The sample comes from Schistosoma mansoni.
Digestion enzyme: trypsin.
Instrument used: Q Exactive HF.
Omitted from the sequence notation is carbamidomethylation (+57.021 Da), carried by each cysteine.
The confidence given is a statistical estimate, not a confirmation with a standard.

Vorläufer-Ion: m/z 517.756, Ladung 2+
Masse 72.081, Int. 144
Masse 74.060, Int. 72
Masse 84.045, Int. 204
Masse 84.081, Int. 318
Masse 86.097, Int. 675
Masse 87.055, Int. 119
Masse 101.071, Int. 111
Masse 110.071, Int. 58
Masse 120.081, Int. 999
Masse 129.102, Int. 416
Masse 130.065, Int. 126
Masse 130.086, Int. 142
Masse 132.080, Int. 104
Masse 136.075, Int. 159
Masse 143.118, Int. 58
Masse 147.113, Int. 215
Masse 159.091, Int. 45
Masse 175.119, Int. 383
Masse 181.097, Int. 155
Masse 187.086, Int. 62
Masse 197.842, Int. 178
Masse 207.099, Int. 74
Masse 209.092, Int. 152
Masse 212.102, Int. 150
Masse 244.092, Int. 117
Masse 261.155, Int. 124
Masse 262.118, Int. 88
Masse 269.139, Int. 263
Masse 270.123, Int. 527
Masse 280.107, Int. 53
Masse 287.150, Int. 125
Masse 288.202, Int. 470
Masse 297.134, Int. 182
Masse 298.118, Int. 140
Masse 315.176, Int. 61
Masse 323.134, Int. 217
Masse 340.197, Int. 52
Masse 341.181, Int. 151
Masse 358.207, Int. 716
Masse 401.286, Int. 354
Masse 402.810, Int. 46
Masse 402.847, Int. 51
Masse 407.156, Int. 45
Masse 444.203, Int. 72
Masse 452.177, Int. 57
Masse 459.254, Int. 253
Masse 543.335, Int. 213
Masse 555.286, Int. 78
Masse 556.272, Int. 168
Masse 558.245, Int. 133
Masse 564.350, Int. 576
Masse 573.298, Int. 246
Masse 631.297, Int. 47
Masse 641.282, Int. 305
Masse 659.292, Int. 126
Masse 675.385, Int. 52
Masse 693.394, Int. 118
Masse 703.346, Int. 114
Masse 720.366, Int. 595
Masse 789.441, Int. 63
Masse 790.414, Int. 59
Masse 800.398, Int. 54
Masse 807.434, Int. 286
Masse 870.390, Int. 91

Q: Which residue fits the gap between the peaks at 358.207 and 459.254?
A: The spacing comes out at 101.047. That corresponds to threonine (T), residue mass 101.048.

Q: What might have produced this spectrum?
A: QWFNTPNK (prob. 99%)

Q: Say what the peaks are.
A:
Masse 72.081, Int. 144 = n/a
Masse 74.060, Int. 72 = imm. T
Masse 84.045, Int. 204 = imm. Q-NH3
Masse 84.081, Int. 318 = imm. K-NH3
Masse 86.097, Int. 675 = n/a
Masse 87.055, Int. 119 = imm. N
Masse 101.071, Int. 111 = a1
Masse 110.071, Int. 58 = n/a
Masse 120.081, Int. 999 = imm. F
Masse 129.102, Int. 416 = y1-H2O
Masse 130.065, Int. 126 = n/a
Masse 130.086, Int. 142 = y1-NH3
Masse 132.080, Int. 104 = n/a
Masse 136.075, Int. 159 = n/a
Masse 143.118, Int. 58 = n/a
Masse 147.113, Int. 215 = y1
Masse 159.091, Int. 45 = imm. W
Masse 175.119, Int. 383 = n/a
Masse 181.097, Int. 155 = n/a
Masse 187.086, Int. 62 = n/a
Masse 197.842, Int. 178 = n/a
Masse 207.099, Int. 74 = n/a
Masse 209.092, Int. 152 = n/a
Masse 212.102, Int. 150 = n/a
Masse 244.092, Int. 117 = n/a
Masse 261.155, Int. 124 = y2
Masse 262.118, Int. 88 = n/a
Masse 269.139, Int. 263 = n/a
Masse 270.123, Int. 527 = n/a
Masse 280.107, Int. 53 = n/a
Masse 287.150, Int. 125 = y5++
Masse 288.202, Int. 470 = n/a
Masse 297.134, Int. 182 = b2-H2O
Masse 298.118, Int. 140 = b2-NH3
Masse 315.176, Int. 61 = n/a
Masse 323.134, Int. 217 = n/a
Masse 340.197, Int. 52 = y3-H2O
Masse 341.181, Int. 151 = y3-NH3
Masse 358.207, Int. 716 = y3
Masse 401.286, Int. 354 = n/a
Masse 402.810, Int. 46 = n/a
Masse 402.847, Int. 51 = n/a
Masse 407.156, Int. 45 = n/a
Masse 444.203, Int. 72 = b3-H2O
Masse 452.177, Int. 57 = n/a
Masse 459.254, Int. 253 = y4
Masse 543.335, Int. 213 = n/a
Masse 555.286, Int. 78 = y5-H2O
Masse 556.272, Int. 168 = y5-NH3
Masse 558.245, Int. 133 = b4-H2O
Masse 564.350, Int. 576 = n/a
Masse 573.298, Int. 246 = y5
Masse 631.297, Int. 47 = n/a
Masse 641.282, Int. 305 = n/a
Masse 659.292, Int. 126 = b5-H2O
Masse 675.385, Int. 52 = n/a
Masse 693.394, Int. 118 = n/a
Masse 703.346, Int. 114 = n/a
Masse 720.366, Int. 595 = y6
Masse 789.441, Int. 63 = n/a
Masse 790.414, Int. 59 = n/a
Masse 800.398, Int. 54 = n/a
Masse 807.434, Int. 286 = n/a
Masse 870.390, Int. 91 = b7-H2O
Looks chimeric with: EPNEYILR [z=2] - y1 175.119, y2 288.202, y3 401.286, y4 564.350, y5 693.394, y6 807.434